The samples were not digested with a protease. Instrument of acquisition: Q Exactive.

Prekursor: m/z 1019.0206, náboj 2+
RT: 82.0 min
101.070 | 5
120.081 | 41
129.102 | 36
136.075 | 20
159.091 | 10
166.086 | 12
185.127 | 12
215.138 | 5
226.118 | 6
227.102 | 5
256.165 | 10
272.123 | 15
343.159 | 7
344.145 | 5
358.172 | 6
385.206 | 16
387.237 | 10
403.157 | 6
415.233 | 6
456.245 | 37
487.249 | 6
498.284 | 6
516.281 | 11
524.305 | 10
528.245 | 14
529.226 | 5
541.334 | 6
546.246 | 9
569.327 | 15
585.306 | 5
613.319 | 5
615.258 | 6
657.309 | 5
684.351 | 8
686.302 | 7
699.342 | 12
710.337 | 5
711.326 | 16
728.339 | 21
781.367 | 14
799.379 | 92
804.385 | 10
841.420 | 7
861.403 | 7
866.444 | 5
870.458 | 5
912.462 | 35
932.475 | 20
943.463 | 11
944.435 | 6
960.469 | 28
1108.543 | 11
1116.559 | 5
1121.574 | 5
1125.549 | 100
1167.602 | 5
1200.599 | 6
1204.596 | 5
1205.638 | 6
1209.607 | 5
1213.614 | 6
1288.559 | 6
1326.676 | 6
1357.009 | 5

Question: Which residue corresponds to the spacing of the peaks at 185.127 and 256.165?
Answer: Observed 71.038, residue mass 71.037, matched to alanine (A).

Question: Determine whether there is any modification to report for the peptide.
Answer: None to report.

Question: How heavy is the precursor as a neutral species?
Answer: First m/z − 1.00728, then × 2: 2036.027 Da.

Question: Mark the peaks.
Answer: 166.086 is y1 +F, 711.326 is y7, 1125.549 is y11, 185.127 is b2 +LA, 256.165 is b3 +A, 385.206 is b4 +E, 456.245 is b5 +A, 569.327 is b6 +I, 684.351 is b7 +D, 799.379 is b8 +D, 912.462 is b9 +I, 1213.614 is b12 +PFG, 1326.676 is b13 +I, 781.367 is b8-H2O, 541.334 is a6, 215.138 is internal IT, 272.123 is internal AAE, 343.159 is internal AAEA, 344.145 is internal IDD, 358.172 is internal NSGV, 415.233 is internal IPFG, 516.281 is internal PFGIT, 120.081 is F immonium

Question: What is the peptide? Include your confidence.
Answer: LAAEAIDDIPFGITSNSGVF (90%)

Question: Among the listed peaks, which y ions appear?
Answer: y1, y7 and y11.

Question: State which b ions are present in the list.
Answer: b2, b3, b4, b5, b6, b7, b8, b9, b12 and b13.

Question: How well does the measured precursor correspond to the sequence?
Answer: Compared with the calculated m/z (1019.0124), the error amounts to +8.1 ppm.

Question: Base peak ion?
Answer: At m/z 1125.549 the ion is y11, which denotes the last 11 residues (PFGITSNSGVF), charge 1+.